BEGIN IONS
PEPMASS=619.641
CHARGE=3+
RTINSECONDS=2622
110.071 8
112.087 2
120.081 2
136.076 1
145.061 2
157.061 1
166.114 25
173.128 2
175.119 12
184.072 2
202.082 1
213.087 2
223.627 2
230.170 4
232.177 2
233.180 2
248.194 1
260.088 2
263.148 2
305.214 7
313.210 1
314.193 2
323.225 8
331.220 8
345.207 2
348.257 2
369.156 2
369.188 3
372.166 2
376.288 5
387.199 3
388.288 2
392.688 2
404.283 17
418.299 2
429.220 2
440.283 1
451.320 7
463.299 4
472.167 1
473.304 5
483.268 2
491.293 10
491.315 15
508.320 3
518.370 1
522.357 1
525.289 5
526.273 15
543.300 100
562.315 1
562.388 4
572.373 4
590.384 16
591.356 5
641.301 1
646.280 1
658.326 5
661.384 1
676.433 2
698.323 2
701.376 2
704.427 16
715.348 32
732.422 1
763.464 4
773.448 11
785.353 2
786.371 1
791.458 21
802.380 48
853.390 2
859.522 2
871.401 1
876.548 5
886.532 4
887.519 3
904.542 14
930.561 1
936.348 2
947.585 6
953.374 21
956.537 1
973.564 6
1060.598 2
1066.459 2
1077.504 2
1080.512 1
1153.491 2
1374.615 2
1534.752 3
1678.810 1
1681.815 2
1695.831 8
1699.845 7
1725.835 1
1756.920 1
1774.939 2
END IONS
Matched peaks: 175.119 -> y1, 331.220 -> y2, 166.114 -> y2^2, 223.627 -> y3^2, 543.300 -> y4, 658.326 -> y5, 715.348 -> y6, 802.380 -> y7, 953.374 -> y8, 1066.459 -> y9, 1153.491 -> y10, 404.283 -> b1, 491.315 -> b2, 590.384 -> b3, 704.427 -> b4, 791.458 -> b5, 904.542 -> b6, 313.210 -> y2-18, 314.193 -> y2-17, 429.220 -> y3-17, 525.289 -> y4-18, 526.273 -> y4-17, 263.148 -> y4-18^2, 641.301 -> y5-17, 698.323 -> y6-17, 785.353 -> y7-17, 392.688 -> y7-18^2, 936.348 -> y8-17, 473.304 -> b2-18, 572.373 -> b3-18, 773.448 -> b5-18, 886.532 -> b6-18, 887.519 -> b6-17, 376.288 -> a1, 562.388 -> a3, 676.433 -> a4, 763.464 -> a5, 876.548 -> a6, 145.061 -> int. SG, 184.072 -> int. NS-18, 202.082 -> int. NS, 213.087 -> int. DP, 260.088 -> int. SGD, 369.188 -> int. PDR, 112.087 -> Imm-R-17, 305.214 -> whole tag
Candidates, best first:
- [TMTpro]-VSVNSLC[Trioxidation]SGDPDRR | very likely
Modified residues: a TMTpro tag on the N-terminus and trioxidation on C7; Molecular formula: C67[13C]7H126N22[15N]2O29S; Theoretical neutral mass: 1855.9019 Da; Share of listed intensity explained: 77%; Bond coverage: 13 of 13; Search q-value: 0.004; Source protein: Copine 4 (Cpne4, A0ABK0LVU1)

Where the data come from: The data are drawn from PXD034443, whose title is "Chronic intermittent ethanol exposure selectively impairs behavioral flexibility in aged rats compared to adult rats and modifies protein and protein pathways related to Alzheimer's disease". Source organism: Rattus norvegicus. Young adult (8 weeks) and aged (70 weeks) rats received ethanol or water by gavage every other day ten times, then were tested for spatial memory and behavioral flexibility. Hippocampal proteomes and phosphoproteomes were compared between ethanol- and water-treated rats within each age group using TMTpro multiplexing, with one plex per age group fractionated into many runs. The sample: material: hippocampus; time: aged (70 weeks old at start); tmt mix: ethanol gavage and water gavage rats; fraction: 19. Cleaved with trypsin. These spectra were measured on Q Exactive HF.